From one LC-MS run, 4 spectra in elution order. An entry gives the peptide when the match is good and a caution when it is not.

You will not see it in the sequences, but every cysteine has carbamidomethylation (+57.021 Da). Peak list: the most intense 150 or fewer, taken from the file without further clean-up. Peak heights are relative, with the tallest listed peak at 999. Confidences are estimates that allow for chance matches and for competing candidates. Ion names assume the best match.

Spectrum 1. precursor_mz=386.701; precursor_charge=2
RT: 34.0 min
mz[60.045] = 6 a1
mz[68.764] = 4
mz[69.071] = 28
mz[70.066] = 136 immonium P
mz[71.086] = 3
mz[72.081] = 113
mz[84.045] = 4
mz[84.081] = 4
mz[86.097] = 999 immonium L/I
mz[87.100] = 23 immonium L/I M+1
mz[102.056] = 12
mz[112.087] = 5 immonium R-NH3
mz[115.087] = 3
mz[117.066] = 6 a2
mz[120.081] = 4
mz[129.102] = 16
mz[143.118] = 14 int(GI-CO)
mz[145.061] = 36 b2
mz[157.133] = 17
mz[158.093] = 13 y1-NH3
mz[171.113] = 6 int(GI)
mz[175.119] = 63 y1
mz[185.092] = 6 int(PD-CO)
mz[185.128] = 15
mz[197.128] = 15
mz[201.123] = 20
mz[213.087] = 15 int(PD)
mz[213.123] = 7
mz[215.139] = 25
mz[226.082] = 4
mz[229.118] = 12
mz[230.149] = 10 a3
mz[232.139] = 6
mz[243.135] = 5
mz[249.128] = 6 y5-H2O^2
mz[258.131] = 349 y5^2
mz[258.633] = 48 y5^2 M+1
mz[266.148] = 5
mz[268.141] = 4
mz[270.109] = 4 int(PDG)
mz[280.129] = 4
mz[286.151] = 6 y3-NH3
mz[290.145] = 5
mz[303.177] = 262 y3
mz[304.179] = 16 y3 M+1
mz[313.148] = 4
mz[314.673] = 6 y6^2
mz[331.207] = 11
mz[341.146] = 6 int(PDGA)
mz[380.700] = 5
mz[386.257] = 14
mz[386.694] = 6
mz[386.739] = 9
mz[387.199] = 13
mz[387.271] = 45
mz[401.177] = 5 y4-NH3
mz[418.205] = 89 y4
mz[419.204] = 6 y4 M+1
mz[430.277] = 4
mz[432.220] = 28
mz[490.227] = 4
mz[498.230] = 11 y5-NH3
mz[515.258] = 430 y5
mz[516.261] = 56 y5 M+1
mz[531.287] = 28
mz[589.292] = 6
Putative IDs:
#1 SGIPDGAR - probable, 90%

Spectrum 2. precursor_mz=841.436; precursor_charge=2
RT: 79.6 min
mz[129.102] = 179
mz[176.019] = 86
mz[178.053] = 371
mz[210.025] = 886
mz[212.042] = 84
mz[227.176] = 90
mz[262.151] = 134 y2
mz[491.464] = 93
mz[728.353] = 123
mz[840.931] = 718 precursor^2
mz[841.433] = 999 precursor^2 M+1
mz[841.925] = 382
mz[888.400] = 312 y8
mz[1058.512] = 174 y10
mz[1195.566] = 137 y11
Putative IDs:
#1 TAISLHAVPAEVDDSR as its M+1 isotope - probable, 90%

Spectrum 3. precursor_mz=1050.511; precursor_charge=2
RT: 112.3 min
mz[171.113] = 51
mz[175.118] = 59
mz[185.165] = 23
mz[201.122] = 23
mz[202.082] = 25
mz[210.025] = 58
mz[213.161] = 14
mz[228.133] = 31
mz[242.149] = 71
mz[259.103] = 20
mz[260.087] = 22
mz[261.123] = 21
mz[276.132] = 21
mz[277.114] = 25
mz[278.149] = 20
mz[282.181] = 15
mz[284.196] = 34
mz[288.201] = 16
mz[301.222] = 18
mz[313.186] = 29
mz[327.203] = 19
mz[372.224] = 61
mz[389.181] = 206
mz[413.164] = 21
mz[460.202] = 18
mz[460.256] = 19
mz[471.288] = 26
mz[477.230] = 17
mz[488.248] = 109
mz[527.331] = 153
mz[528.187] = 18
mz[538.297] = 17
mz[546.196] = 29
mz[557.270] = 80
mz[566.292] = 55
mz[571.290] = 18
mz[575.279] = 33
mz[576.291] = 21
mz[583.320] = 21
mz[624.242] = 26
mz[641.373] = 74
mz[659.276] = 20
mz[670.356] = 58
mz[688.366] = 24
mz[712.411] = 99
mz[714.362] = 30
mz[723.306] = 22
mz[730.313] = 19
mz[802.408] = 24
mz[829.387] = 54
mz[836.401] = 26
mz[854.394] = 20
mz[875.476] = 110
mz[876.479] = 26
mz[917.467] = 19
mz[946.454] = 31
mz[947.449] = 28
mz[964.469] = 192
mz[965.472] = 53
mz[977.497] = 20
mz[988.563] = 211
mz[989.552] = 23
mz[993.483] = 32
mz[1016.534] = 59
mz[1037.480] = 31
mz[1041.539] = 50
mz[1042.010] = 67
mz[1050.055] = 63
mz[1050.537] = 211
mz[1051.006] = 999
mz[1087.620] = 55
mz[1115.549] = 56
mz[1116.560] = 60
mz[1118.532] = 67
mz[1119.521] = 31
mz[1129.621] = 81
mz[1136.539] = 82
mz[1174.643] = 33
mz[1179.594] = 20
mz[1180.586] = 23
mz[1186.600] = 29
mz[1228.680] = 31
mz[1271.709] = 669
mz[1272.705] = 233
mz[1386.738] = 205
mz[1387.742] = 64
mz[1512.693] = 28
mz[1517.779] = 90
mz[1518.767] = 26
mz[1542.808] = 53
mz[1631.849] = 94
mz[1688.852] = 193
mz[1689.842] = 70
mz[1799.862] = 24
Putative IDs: unidentified

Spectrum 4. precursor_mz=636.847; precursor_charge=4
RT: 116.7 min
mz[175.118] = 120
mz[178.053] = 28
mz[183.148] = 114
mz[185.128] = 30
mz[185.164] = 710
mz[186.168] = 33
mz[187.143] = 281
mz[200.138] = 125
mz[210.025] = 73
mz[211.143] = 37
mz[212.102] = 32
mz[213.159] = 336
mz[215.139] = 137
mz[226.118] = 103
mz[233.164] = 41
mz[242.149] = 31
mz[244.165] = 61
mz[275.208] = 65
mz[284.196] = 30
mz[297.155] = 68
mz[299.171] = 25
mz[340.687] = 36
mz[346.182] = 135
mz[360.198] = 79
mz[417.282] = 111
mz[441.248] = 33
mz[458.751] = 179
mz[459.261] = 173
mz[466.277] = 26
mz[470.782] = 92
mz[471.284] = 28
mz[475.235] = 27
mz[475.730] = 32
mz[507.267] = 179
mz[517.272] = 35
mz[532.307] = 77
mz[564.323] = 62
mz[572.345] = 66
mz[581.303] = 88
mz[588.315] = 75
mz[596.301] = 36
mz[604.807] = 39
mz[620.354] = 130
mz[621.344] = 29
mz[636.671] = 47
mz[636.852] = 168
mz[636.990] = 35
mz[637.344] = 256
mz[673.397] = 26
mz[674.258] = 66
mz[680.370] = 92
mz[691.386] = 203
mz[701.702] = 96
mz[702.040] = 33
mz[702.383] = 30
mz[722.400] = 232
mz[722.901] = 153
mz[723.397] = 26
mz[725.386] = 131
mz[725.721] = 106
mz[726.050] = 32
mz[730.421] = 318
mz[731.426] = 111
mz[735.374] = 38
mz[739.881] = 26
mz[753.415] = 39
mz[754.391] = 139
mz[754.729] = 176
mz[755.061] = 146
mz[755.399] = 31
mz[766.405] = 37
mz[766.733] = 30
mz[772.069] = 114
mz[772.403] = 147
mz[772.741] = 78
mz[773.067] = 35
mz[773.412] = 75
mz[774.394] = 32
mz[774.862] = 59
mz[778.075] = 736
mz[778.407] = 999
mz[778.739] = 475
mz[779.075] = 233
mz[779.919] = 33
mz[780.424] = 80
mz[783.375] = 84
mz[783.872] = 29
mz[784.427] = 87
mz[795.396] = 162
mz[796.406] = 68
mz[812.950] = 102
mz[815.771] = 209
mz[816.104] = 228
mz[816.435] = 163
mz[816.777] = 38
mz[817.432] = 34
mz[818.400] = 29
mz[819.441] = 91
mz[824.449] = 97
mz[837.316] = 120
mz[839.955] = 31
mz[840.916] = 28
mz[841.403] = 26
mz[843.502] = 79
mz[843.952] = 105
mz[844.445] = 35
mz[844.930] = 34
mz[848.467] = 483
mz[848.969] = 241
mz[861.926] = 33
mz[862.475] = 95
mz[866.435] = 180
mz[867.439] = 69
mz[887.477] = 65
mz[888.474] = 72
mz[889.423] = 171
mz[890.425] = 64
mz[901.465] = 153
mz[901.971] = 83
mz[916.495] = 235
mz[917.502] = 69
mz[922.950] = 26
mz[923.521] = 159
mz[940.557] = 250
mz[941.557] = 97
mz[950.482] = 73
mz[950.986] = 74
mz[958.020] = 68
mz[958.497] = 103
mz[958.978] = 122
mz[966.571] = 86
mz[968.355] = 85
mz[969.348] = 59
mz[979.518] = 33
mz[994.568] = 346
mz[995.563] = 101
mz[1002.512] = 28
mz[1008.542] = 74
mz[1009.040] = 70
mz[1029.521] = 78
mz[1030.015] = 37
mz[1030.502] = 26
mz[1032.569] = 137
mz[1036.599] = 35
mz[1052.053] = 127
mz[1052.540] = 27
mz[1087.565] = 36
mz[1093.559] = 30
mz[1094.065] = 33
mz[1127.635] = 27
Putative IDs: not identified
Several fragments fit a peptide of similar m/z: TLANDRIPLPQAIFGAGR, charge 3, m/z 637.36; its peaks: y1 175.118, b2 215.139, y4 360.198, y5 507.267, y6 620.354, y7 691.386, b7 784.427, y8 819.441, y9 916.495, b9 994.568

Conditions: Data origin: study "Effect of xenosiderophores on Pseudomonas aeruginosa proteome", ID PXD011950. Derived from Pseudomonas aeruginosa PAO1. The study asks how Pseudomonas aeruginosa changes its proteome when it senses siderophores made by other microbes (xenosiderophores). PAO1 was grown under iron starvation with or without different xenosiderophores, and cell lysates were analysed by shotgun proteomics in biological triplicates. Experimental condition: strain: PAO1; material: cell lysate; medium: iron-starvation medium. Protease for the digest: trypsin. The peptides were measured on Q Exactive.